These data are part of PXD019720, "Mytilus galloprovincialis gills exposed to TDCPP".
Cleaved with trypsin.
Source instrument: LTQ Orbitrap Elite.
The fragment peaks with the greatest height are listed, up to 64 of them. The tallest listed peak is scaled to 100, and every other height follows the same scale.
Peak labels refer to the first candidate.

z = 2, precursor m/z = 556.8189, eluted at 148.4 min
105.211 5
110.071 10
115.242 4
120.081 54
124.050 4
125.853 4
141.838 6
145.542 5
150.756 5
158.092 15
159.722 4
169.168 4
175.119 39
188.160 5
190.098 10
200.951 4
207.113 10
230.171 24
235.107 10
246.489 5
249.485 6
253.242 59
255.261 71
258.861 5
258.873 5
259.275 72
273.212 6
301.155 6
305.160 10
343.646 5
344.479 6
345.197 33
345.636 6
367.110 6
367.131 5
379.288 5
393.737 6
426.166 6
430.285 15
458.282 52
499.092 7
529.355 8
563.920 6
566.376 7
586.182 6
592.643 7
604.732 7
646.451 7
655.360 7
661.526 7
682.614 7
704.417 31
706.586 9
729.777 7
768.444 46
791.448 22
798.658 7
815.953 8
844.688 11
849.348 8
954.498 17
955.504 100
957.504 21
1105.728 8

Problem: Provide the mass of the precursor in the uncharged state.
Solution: The calculation (m/z − 1.00728) × 2 returns 1111.623 Da.

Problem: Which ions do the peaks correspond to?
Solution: y(1) +R at 175.12; y(5) at 655.36; y(6) +L at 768.44; b(1) +[TMT6plex]-D at 345.20; b(2) +L at 458.28; b(4) +VF at 704.42; b(5) +S at 791.45; y(1)-NH3 at 158.09; y(2)-NH3 at 305.16; a(2) at 430.29; a(3) at 529.36; imm(F) at 120.08; intact tag at 230.17

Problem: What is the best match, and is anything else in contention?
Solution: [TMT6plex]-DLVFSFR [high]

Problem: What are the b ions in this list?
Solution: b1, b2, b4 and b5.

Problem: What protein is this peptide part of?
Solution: Integrin alpha-2 domain-containing protein (MGAL_10B060260, A0A8B6HGF8), residues 766 to 772 (shared; other genes: 1).

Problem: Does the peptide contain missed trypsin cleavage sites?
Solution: Zero missed sites.